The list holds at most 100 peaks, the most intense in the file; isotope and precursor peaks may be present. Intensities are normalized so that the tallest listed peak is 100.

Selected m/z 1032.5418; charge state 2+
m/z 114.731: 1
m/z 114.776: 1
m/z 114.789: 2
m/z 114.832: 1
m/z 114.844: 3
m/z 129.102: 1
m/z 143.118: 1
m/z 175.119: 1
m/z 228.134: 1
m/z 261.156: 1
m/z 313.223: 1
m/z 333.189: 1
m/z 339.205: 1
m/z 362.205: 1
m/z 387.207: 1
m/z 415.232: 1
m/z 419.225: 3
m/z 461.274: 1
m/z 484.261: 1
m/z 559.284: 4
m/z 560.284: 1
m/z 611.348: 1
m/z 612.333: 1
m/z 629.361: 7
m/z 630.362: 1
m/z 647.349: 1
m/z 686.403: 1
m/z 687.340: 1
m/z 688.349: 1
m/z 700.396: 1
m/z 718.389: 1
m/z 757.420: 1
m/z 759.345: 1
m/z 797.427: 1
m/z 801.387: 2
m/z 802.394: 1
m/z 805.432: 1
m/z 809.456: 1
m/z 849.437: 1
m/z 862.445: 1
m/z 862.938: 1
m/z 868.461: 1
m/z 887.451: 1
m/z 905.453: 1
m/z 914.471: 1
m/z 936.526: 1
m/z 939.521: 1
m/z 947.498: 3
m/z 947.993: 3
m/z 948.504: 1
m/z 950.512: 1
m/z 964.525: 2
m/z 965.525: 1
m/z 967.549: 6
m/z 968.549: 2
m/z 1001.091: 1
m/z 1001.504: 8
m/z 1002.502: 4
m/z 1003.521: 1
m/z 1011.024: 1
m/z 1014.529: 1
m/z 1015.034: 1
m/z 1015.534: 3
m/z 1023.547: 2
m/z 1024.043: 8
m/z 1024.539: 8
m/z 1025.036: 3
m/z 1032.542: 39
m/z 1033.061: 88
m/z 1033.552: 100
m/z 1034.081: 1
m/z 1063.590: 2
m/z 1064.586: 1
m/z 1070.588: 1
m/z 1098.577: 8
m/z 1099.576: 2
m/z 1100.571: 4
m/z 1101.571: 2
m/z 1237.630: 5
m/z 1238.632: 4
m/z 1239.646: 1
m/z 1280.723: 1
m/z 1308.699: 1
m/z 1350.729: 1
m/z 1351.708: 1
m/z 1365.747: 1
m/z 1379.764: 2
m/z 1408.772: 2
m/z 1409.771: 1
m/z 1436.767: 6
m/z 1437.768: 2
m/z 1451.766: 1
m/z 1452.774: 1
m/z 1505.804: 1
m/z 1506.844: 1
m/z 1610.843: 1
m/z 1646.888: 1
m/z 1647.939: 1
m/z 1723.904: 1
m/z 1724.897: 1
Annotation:
| m/z | ion |
|---|---|
| 175.119 | y1 |
| 333.189 | y3 |
| 559.284 | y5 |
| 687.340 | y7 |
| 801.387 | y8 |
| 914.471 | y9 |
| 1001.504 | y10 |
| 1100.571 | y11 |
| 1237.630 | y12 |
| 1350.729 | y13 |
| 1451.766 | y14 |
| 805.432 | y16^2 |
| 1723.904 | y17 |
| 862.445 | y17^2 |
| 947.498 | y19^2 |
| 228.134 | b3 |
| 964.525 | b10 |
| 1063.590 | b11 |
| 1505.804 | b16 |
| 809.456 | b9-H2O |
| 143.118 | a2 |
| 936.526 | a10 |
| 1023.547 | precursor-H2O^2 |
| 1024.043 | precursor-NH3^2 |
| 1032.542 | precursor^2 |
| 560.284 | y5 isotope |
| 688.349 | y7 isotope |
| 802.394 | y8 isotope |
| 947.993 | y19^2 isotope |
| 965.525 | b10 isotope |
| 1002.502 | y10 isotope |
| 1024.539 | precursor-NH3^2 isotope |
| 1025.036 | precursor-NH3^2 2nd isotope |
| 1064.586 | b11 isotope |
| 1101.571 | y11 isotope |
| 1238.632 | y12 isotope |
| 1452.774 | y14 isotope |
| 1724.897 | y17 isotope |
Candidate sequences:
1) AVGINGTTLHVSLNGAPEASR (99%)
Modifications: none
Precursor mass error: -3.4 ppm
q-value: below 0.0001
From protein: Outer membrane autotransporter barrel domain protein (Amuc_1537, B2ULH1)
Protein positions: 2322-2342
Species: Akkermansia muciniphila
Observed mass: 2063.069 Da

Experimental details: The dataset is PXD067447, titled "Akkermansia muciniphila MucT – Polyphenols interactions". The sample was taken from Akkermansia muciniphila ATCC BAA-835. The sample: strain: MucT (ATCC BAA-835); material: cells; medium: basal medium; treatment: vehicle control; time: 21 h. The peptides come from proteins digested with trypsin. How were the spectra acquired? On Orbitrap Exploris 480, using HCD.